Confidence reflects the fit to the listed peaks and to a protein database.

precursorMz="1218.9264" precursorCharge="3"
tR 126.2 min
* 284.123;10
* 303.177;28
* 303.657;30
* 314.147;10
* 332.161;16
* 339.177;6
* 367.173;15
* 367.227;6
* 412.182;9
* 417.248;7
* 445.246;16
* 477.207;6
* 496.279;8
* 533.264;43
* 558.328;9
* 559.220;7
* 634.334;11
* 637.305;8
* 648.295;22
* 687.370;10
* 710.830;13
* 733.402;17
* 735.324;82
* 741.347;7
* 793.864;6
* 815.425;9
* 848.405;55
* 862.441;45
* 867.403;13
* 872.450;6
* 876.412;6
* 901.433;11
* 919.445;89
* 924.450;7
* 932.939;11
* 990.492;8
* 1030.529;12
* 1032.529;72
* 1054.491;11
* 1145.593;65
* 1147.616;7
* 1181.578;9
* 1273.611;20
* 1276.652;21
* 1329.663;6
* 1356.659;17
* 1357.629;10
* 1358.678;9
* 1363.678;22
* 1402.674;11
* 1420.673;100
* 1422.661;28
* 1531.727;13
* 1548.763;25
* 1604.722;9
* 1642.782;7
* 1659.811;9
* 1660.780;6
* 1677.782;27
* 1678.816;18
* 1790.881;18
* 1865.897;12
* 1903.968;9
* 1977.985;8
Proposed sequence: SAAHPGLVEPADGAM(+15.99)PSFLLEQGSMILALSDTEQR
Estimated confidence: confident
Precursor error: -3.6 ppm; Explained intensity: 79%; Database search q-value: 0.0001; Source protein: Mitochondrial potassium channel (CCDC51, Q96ER9); Residues: 343-377; Observed mass: 3653.757 Da; Order not shown by the fragments: S1-H4, P5-L7, P10-A11, D12-A14, P16-S17, Q22-G23, M25-I26, T32-E33, Q34-R35
Matched peaks: 1420.673 = b15, 919.445 = y8, 735.324 = y6, 1032.529 = y9, 848.405 = y7, 862.441 = b9, 533.264 = y4, 303.177 = y2, 1677.782 = y15, 1548.763 = y14, 1363.678 = y12, 648.295 = y5, 1276.652 = y11, 1273.611 = b14, 1790.881 = y16, 733.402 = b8, 1356.659 = b15-CH4SO, 332.161 = internal-PSF, 445.246 = internal-PSFL, 367.173 = b4, 1531.727 = y14-NH3, 867.403 = b18-H2O^2, 710.830 = b15^2, 1030.529 = b11, 1402.674 = y13-H2O, 634.334 = b7, 901.433 = y8-H2O, 932.939 = b19^2, 687.370 = internal-PSFLLE, 314.147 = internal-PSF-H2O, 284.123 = internal-PAD, 1903.968 = y17, 558.328 = internal-PSFLL, 1604.722 = b17, 1181.578 = b24-NH3^2, 1659.811 = y15-H2O, 412.182 = internal-PADGA, 1977.985 = b20, 637.305 = b14^2, 559.220 = internal-PADGAM(+15.99), 1660.780 = y15-NH3, 876.412 = b18^2, 339.177 = a4, 793.864 = b17-H2O^2

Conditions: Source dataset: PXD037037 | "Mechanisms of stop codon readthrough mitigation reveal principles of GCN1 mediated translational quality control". Species in the dataset: Caenorhabditis elegans and Homo sapiens. Protein digestion was performed with trypsin. Measured on Q Exactive HF (HCD).